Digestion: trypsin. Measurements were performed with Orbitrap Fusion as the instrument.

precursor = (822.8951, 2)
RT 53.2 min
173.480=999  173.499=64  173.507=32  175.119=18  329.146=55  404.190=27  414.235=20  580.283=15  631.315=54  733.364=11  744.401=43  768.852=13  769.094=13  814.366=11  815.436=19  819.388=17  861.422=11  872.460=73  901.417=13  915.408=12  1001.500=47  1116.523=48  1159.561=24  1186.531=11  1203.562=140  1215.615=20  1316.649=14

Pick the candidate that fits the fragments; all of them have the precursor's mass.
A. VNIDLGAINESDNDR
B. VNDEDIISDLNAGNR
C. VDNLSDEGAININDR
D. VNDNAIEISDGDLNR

Candidate C.

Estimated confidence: 0.99
Explained peaks: 175.12 y_1 | 329.15 b_3 | 404.19 y_3 | 631.32 y_5 | 744.40 y_6 | 815.44 y_7 | 872.46 y_8 | 1001.50 y_9 | 1116.52 y_10 | 1186.53 y_11-NH3 | 1203.56 y_11 | 1316.65 y_12